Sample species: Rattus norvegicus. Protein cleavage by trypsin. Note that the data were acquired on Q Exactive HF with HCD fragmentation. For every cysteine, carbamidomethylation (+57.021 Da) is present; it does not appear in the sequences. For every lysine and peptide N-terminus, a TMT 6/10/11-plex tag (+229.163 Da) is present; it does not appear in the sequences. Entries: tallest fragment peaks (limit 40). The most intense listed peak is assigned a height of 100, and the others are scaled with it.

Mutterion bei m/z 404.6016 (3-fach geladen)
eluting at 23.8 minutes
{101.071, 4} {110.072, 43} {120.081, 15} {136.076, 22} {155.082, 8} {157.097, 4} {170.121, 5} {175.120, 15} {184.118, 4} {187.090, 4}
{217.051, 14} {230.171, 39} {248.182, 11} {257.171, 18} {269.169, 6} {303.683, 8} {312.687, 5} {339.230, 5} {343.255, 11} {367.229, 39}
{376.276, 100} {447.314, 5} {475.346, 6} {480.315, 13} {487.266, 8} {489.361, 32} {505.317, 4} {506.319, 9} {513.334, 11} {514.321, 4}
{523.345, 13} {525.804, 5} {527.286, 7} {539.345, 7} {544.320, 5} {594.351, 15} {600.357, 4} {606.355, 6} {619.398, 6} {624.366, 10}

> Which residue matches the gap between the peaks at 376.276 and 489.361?
With a residue mass of 113.084, leucine or isoleucine (L/I) matches the gap of 113.085.

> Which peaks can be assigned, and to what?
376.28: y1+ +K; 489.36: y2+ +I; 367.23: b1+ +H; 184.12: b1++; 480.32: b2+ +I; 269.17: b3++ +G; 624.37: b4+ +S; 312.69: b4++; 606.36: b4-H2O+; 303.68: b4-H2O++; 339.23: a1+; 110.07: immonium H; 230.17: intact tag

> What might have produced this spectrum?
HIGSVIK (99%)

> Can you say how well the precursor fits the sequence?
m/z (calc) = 404.6007; error = +2.2 ppm.